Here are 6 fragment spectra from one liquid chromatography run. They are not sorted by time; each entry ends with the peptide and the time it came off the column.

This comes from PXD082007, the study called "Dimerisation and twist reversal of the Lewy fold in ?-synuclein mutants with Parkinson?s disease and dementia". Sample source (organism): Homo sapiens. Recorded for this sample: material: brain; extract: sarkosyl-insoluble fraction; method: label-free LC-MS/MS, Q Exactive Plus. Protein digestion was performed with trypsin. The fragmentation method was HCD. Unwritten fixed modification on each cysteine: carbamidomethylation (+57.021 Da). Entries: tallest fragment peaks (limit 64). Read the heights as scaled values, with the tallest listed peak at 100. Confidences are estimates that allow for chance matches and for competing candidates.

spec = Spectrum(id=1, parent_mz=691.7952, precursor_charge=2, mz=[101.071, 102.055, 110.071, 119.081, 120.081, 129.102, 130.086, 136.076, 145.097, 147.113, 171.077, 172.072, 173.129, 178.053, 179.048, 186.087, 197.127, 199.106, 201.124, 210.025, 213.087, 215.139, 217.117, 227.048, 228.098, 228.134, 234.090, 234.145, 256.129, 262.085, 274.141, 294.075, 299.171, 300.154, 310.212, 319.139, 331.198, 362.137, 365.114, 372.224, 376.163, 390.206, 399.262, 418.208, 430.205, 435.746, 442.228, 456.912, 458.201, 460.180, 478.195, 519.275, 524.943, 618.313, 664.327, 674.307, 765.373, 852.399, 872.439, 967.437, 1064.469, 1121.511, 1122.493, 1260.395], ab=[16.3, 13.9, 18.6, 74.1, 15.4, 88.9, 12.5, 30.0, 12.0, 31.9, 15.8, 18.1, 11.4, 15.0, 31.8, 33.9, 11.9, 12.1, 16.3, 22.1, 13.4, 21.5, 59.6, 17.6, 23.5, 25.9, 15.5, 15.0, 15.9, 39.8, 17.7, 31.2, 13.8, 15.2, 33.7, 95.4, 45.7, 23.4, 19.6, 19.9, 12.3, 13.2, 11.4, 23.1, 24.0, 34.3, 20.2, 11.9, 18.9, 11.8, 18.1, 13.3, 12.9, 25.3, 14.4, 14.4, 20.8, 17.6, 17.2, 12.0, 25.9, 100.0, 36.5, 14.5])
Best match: TCGPDSFATDPSK, probability 0.99
Assigned peaks: imm(F) = 120.081, y1-18 = 129.102, y1-17 = 130.086, y1 = 147.113, y2-17 = 217.117, a2 = 234.090, y2 = 234.145, b2 = 262.085, y3 = 331.198, y6 = 618.313, y7 = 765.373, y9 = 967.437, y11 = 1121.511
tR = 47.2 min

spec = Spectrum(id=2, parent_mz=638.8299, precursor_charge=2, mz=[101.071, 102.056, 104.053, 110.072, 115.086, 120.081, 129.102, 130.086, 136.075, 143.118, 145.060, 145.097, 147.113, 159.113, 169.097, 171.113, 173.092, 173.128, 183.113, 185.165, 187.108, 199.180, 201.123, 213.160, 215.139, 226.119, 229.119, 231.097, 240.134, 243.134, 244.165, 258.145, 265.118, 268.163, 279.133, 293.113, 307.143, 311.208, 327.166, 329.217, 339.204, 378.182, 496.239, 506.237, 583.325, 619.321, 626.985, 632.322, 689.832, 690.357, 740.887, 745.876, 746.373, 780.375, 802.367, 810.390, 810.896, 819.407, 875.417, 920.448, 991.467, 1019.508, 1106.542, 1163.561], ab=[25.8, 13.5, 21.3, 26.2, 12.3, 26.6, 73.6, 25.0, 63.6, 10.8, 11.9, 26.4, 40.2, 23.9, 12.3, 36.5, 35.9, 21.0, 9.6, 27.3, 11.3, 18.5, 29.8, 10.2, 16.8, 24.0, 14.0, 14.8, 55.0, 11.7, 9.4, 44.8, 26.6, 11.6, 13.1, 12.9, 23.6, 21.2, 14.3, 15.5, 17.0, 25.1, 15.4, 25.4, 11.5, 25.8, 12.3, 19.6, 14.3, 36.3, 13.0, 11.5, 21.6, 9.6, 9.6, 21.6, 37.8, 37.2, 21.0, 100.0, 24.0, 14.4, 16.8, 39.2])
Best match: IGSVTEAIQACK, probability 0.99
Assigned peaks: imm(Q) = 101.071, imm(E) = 102.056, y1-18 = 129.102, y1-17 = 130.086, a2 = 143.118, y1 = 147.113, b2 = 171.113, b3-18 = 240.134, b3 = 258.145, y2 = 307.143, b4-18 = 339.204, y3 = 378.182, y4 = 506.237, y5 = 619.321, y6 = 690.357, y7-17 = 802.367, y7 = 819.407, y8 = 920.448, y9 = 1019.508, y10 = 1106.542, y11 = 1163.561
tR = 73.2 min

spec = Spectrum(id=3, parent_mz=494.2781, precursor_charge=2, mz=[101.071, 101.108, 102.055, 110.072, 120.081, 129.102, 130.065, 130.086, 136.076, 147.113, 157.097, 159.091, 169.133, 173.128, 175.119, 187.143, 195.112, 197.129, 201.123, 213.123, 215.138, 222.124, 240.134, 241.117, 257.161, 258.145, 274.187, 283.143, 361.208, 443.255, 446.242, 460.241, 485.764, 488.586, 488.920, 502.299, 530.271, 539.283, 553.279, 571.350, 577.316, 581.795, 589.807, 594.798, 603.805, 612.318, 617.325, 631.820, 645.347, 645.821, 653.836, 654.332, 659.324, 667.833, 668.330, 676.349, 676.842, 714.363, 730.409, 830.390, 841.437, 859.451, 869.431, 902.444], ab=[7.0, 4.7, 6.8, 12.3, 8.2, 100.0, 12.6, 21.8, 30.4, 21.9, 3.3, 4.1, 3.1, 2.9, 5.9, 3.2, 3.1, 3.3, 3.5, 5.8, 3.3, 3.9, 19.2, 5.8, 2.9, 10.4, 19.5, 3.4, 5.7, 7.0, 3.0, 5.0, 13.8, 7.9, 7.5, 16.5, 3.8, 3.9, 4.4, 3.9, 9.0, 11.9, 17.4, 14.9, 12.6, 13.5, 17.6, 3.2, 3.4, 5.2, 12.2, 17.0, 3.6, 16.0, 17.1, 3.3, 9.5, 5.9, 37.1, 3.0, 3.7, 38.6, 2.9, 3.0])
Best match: KEIDVEVR, probability 0.99
Assigned peaks: a1 = 101.108, imm(E) = 102.055, y1 = 175.119, b2-18 = 240.134, b2-17 = 241.117, y2-17 = 257.161, b2 = 258.145, y2 = 274.187, precursor-17(2+) = 485.764, y4 = 502.299, y5 = 617.325, b6 = 714.363, y6 = 730.409, y7-18 = 841.437, y7 = 859.451
tR = 32.9 min

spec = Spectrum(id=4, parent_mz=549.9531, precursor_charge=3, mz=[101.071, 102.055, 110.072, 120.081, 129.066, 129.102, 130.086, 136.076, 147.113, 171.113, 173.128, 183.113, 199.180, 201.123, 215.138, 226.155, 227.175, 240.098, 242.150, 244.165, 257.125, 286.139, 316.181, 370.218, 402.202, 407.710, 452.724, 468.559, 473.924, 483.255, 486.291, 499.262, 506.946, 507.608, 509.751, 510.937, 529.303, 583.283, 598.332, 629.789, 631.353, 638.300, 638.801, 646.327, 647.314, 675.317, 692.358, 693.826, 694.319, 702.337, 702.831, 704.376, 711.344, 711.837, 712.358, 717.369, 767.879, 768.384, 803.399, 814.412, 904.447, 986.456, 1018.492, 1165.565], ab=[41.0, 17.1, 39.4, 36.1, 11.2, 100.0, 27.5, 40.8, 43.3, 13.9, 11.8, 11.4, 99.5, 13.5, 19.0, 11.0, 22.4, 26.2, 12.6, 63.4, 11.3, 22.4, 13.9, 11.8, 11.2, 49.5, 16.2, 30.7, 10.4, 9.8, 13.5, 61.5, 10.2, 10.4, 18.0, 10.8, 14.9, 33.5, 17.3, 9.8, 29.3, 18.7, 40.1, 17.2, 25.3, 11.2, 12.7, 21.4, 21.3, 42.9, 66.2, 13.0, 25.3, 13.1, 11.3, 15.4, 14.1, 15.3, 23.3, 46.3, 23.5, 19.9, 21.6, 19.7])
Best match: LLQQFNTGDERAQK, probability 0.99
Assigned peaks: imm(Q) = 101.071, imm(E) = 102.055, imm(F) = 120.081, y1-18 = 129.102, y1-17 = 130.086, y1 = 147.113, a2 = 199.180, b2 = 227.175, internal LQ = 242.150, internal QQ = 257.125, y5(2+) = 316.181, y7(2+) = 402.202, y8(2+) = 452.724, y9(2+) = 509.751, y10(2+) = 583.283, y5 = 631.353, y11-18(2+) = 638.300, y11-17(2+) = 638.801, y11(2+) = 647.314, y12-18(2+) = 702.337, y12-17(2+) = 702.831, y12(2+) = 711.344, y13(2+) = 767.879, y13(2+) iso1 = 768.384, y7 = 803.399, y8 = 904.447, y9 = 1018.492, y10 = 1165.565
tR = 53.0 min

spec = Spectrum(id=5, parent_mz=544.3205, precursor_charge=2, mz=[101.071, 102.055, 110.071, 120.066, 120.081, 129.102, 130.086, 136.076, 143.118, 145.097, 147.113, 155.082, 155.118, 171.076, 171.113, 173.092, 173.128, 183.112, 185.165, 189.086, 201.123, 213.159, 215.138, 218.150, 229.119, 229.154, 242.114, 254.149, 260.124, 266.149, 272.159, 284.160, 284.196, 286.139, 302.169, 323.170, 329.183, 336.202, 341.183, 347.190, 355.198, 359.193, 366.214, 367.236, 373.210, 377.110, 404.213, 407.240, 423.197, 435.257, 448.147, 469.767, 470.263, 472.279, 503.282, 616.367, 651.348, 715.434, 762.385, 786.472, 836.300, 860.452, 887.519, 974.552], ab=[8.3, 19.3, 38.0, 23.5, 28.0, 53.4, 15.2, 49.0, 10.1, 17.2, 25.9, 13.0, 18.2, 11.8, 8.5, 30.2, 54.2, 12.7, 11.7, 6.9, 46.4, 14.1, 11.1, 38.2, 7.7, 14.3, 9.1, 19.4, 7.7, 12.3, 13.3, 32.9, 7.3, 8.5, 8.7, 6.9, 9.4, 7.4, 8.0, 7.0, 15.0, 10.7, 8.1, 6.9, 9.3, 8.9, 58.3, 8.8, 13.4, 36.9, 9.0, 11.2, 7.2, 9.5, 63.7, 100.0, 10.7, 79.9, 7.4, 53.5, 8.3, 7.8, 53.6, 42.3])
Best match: LSTAVLVGEAK, probability 0.99
Assigned peaks: imm(E) = 102.055, y1-18 = 129.102, y1-17 = 130.086, internal AV-28 = 143.118, internal TA-28 = 145.097, y1 = 147.113, internal TA-18 = 155.082, internal ST-18 = 171.076, internal AV = 171.113, internal TA = 173.092, a2 = 173.128, b2-18 = 183.112, internal VL-28 = 185.165, internal ST = 189.086, b2 = 201.123, internal VL = 213.159, y2 = 218.150, internal STA-18 = 242.114, internal TAV-18 = 254.149, internal STA = 260.124, internal TAV = 272.159, b3-18 = 284.160, internal AVL = 284.196, internal VGE = 286.139, b3 = 302.169, y3-18 = 329.183, y3 = 347.190, b4-18 = 355.198, internal STAV = 359.193, b4 = 373.210, y4 = 404.213, y9-18(2+) = 435.257, b5 = 472.279, y5 = 503.282, y6 = 616.367, y7 = 715.434, y8 = 786.472, y9 = 887.519, y10 = 974.552
tR = 86.3 min

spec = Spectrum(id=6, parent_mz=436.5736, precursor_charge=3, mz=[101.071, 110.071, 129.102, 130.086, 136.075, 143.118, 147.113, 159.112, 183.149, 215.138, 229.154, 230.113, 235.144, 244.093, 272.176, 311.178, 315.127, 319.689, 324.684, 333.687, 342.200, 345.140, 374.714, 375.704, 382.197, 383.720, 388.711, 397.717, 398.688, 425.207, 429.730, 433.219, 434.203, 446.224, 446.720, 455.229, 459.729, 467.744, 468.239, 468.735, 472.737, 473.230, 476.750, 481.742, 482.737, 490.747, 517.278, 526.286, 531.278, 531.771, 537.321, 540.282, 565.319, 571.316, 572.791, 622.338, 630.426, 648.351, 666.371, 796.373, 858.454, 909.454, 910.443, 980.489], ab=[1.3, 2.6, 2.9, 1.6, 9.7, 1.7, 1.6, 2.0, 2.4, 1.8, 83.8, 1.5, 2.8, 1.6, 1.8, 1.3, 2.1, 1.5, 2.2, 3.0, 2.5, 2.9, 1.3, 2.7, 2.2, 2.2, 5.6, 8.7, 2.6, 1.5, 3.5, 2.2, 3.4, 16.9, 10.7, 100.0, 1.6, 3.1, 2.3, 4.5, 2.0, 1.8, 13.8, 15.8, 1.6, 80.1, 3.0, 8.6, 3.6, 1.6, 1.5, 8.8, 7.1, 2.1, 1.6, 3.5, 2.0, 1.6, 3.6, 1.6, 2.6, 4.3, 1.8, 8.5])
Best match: IGRTHTQDAVPL, probability 0.99
Assigned peaks: imm(Q) = 101.071, imm(H) = 110.071, a2 = 143.118, y2 = 229.154, internal TQ = 230.113, internal QD = 244.093, internal QDA = 315.127, b6-18(2+) = 324.684, b6(2+) = 333.687, internal TQD = 345.140, b7-18(2+) = 388.711, b7(2+) = 397.717, b8-18(2+) = 446.224, b8-17(2+) = 446.720, b8(2+) = 455.229, b9-18(2+) = 481.742, y9-17(2+) = 482.737, b9(2+) = 490.747, b10-18(2+) = 531.278, b10-17(2+) = 531.771, a5 = 537.321, b10(2+) = 540.282, b5 = 565.319, b6-18 = 648.351, b6 = 666.371, b8 = 909.454, b9 = 980.489
tR = 51.4 min